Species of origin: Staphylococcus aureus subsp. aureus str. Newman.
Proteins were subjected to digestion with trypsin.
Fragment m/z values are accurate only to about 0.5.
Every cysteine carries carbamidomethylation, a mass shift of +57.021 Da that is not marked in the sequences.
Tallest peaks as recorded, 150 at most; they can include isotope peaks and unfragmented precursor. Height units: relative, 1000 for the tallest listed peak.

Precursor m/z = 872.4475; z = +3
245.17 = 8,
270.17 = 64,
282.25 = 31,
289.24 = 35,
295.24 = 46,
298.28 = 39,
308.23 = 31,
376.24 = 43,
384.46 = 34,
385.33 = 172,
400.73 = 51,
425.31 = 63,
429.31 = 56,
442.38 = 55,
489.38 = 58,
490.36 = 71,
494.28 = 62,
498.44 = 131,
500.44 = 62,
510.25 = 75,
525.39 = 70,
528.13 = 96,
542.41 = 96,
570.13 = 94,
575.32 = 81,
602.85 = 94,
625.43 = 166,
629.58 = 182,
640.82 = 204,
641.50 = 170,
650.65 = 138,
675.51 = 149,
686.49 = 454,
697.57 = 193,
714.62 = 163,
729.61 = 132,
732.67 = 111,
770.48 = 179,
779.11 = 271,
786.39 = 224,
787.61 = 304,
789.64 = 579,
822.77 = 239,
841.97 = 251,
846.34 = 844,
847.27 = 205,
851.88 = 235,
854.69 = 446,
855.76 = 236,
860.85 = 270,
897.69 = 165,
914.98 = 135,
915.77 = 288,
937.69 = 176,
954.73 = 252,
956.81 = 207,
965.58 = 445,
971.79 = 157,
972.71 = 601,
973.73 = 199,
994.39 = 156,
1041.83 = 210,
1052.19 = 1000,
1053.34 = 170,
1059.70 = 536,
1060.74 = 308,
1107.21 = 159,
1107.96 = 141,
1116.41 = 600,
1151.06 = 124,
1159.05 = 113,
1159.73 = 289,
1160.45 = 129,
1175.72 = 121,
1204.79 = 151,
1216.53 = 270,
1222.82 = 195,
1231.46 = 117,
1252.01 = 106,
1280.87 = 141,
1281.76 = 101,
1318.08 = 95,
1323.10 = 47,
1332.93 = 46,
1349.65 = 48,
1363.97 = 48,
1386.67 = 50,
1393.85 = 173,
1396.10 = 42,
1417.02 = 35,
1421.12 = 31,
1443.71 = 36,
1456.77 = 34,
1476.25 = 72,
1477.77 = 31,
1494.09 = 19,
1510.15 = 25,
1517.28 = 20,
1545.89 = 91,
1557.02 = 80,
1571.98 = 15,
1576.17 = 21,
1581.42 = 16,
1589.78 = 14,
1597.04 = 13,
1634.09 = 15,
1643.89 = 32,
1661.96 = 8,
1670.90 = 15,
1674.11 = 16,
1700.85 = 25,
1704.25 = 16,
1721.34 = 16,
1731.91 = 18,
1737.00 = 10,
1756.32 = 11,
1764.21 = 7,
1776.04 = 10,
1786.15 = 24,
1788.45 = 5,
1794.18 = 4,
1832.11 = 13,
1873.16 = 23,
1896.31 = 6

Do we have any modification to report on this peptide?
Yes, it has a heavy SILAC label on K1 and a heavy SILAC label on R23.

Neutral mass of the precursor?
With 1.00728 as the proton mass, (m/z − 1.00728) × 3 = 2614.321 Da.

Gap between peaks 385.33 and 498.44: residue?
A difference of 113.11 is observed; it matches leucine or isoleucine (L/I), residue mass 113.08.

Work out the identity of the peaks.
298.28 y2, 385.33 y3, 425.31 b3, 494.28 b4-H2O, 498.44 y4, 625.43 b5, 629.58 y5, 640.82 b11(2+), 686.49 y6, 697.57 b12(2+), 779.11 b13(2+), 787.61 y7, 822.77 b14(2+), 897.69 y8-H2O, 914.98 b16(2+), 937.69 b8, 954.73 y9-H2O, 956.81 b17-H2O(2+), 965.58 b17(2+), 972.71 y9, 973.73 y9+i, 994.39 b18(2+), 1052.19 y19(2+), 1059.70 y10, 1060.74 y10+i, 1107.21 b20-H2O(2+), 1116.41 b20(2+), 1159.73 b21(2+), 1160.45 y21(2+), 1204.79 y11-H2O, 1216.53 b22(2+), 1222.82 y11, 1231.46 y22-H2O(2+), 1280.87 b11, 1281.76 b11+i, 1393.85 b12, 1545.89 y14-H2O, 1557.02 b13, 1643.89 b14, 1700.85 b15

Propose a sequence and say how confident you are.
* K(+8)CQSLQAIDEVLYSGQTGMLSLR(+10)	99%

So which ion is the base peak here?
The peak at m/z 1052.19 is y19(2+): the last 19 residues (LQAIDEVLYSGQTGMLSLR), charge 2+.

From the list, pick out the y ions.
y2, y3, y4, y5, y6, y7, y9, y10, y11, y19 and y21.

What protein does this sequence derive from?
homocysteine desulfhydrase (NWMN_0351, A0A0H3KEB2), residues 260 to 282.

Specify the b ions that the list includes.
b3, b5, b8, b11, b12, b13, b14, b15, b16, b17, b18, b20, b21 and b22.